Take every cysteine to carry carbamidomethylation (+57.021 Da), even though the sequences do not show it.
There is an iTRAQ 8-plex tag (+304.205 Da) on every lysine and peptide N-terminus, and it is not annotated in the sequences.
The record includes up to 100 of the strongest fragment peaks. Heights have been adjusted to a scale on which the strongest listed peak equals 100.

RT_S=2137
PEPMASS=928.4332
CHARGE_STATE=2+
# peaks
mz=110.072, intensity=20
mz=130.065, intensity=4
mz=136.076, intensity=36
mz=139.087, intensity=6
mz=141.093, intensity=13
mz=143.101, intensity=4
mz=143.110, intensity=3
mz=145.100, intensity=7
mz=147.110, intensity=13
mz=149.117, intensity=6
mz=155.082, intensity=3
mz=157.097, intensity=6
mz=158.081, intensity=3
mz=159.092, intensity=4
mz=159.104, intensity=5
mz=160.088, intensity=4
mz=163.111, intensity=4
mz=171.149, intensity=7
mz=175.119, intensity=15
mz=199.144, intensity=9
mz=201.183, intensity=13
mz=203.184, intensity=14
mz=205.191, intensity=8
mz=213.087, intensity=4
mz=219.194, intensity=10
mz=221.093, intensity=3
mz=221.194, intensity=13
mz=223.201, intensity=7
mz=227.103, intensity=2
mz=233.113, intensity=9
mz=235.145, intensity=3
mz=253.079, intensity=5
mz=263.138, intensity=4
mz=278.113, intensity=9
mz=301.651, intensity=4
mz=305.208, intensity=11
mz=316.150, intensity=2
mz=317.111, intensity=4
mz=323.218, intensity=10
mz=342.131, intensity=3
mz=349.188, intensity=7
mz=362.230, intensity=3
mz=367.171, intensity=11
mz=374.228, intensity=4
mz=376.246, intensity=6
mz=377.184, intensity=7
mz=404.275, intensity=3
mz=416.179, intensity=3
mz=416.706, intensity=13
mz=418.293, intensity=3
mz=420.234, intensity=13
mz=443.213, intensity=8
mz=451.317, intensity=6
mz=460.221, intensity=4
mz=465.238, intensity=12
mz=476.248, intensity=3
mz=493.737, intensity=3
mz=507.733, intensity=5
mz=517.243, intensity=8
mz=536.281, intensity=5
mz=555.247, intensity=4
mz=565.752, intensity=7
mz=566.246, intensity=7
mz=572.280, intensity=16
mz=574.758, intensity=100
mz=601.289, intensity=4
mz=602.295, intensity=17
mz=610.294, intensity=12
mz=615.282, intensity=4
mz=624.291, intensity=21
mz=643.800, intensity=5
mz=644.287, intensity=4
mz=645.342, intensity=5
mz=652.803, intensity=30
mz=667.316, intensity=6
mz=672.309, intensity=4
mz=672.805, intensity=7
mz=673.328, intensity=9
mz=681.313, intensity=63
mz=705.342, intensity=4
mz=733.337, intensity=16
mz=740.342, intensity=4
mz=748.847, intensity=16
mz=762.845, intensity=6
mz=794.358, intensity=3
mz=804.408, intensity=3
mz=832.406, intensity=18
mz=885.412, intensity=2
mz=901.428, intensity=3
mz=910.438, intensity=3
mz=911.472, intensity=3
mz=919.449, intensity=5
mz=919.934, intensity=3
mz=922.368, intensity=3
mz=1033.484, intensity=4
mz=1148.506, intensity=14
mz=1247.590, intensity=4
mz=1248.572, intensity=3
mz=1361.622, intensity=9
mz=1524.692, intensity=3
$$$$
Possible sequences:
* CHMVSNDVGGYVVD [almost certain, 99%]
Mods: only the fixed ones
Molecular formula: C71[13C]7H122N21[15N]O26S2
Share of listed intensity explained: 54%
Bonds covered: 12 of 13
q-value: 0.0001
Termini: one end was not made by the enzyme
Residues the ladder does not order: V13-D14
Labelled peaks: b7^2 = 574.758; b10^2 = 681.313; immonium Y = 136.076; b9^2 = 652.803; b8^2 = 624.291; immonium H = 110.072; b4 = 832.406; b2 = 602.295; b3 = 733.337; b7 = 1148.506; b1 = 465.238; b10 = 1361.622; int. GGY = 278.113; y2 = 233.113; int. VV = 199.144; b10-NH3^2 = 672.805; b7-H2O^2 = 565.752; int. VV-CO = 171.149; b7-NH3^2 = 566.246; b11^2 = 762.845; int. VG = 157.097; b5 = 919.449; b9-H2O^2 = 643.800; int. YV = 263.138; b6 = 1033.484; b9-NH3^2 = 644.287; a3 = 705.342; int. SND = 317.111; b8 = 1247.590; b8-H2O^2 = 615.282; b10-H2O^2 = 672.309; int. YV-CO = 235.145; int. VSND = 416.179; b5-H2O = 901.428; a4 = 804.408; int. GY = 221.093; b11 = 1524.692

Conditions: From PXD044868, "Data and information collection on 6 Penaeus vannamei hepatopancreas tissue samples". Source species: Penaeus vannamei. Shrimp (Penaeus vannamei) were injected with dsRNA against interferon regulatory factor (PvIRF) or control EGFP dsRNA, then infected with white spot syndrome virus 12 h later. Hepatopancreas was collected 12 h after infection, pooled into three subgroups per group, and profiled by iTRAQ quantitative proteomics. Sample conditions: material: hepatopancreas; treatment: white spot syndrome virus infection; time: 12 h post infection. Enzyme: trypsin. Tandem mass spectra were obtained on Q Exactive HF.